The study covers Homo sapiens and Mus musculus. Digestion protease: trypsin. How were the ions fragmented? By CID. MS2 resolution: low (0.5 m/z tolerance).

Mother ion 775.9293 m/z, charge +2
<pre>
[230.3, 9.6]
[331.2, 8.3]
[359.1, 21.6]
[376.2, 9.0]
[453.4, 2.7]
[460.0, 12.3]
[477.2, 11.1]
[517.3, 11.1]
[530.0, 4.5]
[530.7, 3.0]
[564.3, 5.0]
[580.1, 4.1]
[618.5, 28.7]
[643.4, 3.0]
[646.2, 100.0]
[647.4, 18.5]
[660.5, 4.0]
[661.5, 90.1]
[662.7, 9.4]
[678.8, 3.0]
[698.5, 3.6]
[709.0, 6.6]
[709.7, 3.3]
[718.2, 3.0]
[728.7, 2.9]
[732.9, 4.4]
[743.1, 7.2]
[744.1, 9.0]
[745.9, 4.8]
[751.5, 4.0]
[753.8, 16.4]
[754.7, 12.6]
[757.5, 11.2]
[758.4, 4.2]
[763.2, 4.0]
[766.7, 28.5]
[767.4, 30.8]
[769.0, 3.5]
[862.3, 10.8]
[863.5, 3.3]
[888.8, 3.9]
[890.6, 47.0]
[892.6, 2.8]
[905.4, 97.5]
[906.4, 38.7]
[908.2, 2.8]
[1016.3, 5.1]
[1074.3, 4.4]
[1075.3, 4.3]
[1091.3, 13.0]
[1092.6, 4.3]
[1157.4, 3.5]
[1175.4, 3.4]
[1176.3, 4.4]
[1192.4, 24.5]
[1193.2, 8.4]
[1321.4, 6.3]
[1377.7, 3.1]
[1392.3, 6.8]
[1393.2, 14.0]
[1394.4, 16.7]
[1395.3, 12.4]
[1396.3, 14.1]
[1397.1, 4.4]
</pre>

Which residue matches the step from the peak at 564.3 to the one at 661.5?
Subtraction gives 97.2, which matches the residue mass of proline (P) (97.1).

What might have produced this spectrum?
  [TMT6plex]-ETGEPFPSTK[TMT6plex] - 99%

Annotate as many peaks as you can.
{"a1": 331.2, "b1": 359.1, "y1": 376.2, "y6++": 453.4, "b2": 460.0, "y2": 477.2, "b3": 517.3, "y3": 564.3, "y4-H2O": 643.4, "b4": 646.2, "b4 isotope": 647.4, "y4": 661.5, "y4 isotope": 662.7, "b5": 743.1, "precursor-H2O++": 766.7, "a6": 862.3, "b6": 890.6, "y6": 905.4, "y6 isotope": 906.4, "y7-H2O": 1016.3, "b8": 1074.3, "y8": 1091.3, "b9-H2O": 1157.4, "b9": 1175.4, "y9": 1192.4, "y9 isotope": 1193.2}

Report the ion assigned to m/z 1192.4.
What appears at m/z 1192.4 is y9, namely the last 9 residues (TGEPFPSTK), charge 1+.

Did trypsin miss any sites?
Missed cleavages: none.